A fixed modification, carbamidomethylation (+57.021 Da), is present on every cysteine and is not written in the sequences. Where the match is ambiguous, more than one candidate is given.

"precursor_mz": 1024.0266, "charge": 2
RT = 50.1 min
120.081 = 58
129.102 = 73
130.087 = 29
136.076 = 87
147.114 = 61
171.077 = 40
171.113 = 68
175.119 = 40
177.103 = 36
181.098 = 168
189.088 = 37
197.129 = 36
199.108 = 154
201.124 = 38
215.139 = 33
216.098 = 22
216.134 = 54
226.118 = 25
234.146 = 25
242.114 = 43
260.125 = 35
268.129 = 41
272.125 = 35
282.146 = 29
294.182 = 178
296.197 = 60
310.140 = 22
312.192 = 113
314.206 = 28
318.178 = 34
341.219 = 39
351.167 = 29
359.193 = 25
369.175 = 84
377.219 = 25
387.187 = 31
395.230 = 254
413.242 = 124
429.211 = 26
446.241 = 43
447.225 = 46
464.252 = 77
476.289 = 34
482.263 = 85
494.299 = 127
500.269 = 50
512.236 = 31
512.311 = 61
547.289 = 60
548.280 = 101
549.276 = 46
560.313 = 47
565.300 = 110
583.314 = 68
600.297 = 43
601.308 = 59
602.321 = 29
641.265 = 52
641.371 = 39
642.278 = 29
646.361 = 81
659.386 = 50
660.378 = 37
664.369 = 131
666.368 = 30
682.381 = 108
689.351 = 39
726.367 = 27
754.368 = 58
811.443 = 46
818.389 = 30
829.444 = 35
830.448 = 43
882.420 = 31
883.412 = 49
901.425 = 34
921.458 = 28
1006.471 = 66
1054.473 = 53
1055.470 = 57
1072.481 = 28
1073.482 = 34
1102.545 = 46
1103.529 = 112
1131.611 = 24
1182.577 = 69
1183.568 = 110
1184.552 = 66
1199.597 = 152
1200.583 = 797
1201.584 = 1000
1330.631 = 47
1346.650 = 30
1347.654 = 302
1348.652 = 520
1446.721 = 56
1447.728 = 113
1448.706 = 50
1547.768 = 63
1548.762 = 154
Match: STPTLTVFPPSTEELQ[+0.9840]GNK (prob. 75%); else STPTLTVFPPSTEELQGN[+0.9840]K (prob. 15%)
The site of the modification is ambiguous.
Fragment assignments, assuming the first:
- 1201.584: y11 isotope
- 1200.583: y11
- 1347.654: y12
- 294.182: int PTL-18
- 413.242: int TPTL
- 312.192: int PTL
- 1103.529: y10
- 1183.568: y11-17
- 682.381: b7-18
- 482.263: b5-18
- 369.175: b4-18
- 129.102: y1-18
- 1182.577: y11-18
- 583.314: b6-18
- 1006.471: y9
- 1547.768: y14
- 147.114: y1
- 512.311: int PTLTV
- 120.081: immonium F
- 1446.721: y13
- 500.269: b5
- 1330.631: y12-17
- 560.313: y5
- 447.225: y4
- 268.129: b3-18
- 171.077: b2-18
- 689.351: y6
- 189.088: b2
- 829.444: b8-18
- 901.425: y8-18
- 318.178: y3
- 387.187: b4
- 512.236: int PPSTE
- 818.389: y7
- 130.087: y1-17
- 282.146: int PPS
- 921.458: y17-17^2
- 429.211: y4-18
- 359.193: a4

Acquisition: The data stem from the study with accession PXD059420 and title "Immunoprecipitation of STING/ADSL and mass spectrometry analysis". Taxon: Homo sapiens. The study looks for proteins that interact with STING under hypoxia in a breast cancer cell line, using anti-Flag immunoprecipitation of Flag-STING followed by gel separation and LC-MS/MS. It also maps phosphorylation of purified ADSL by IKKβ in an in vitro kinase assay. Sample details: strain: BT-549; material: cells; genotype: Flag-STING expression; treatment: anti-Flag immunoprecipitation. Proteins were cut into peptides with trypsin. Mass spectrometer: LTQ Orbitrap Elite. Fragmentation method: HCD.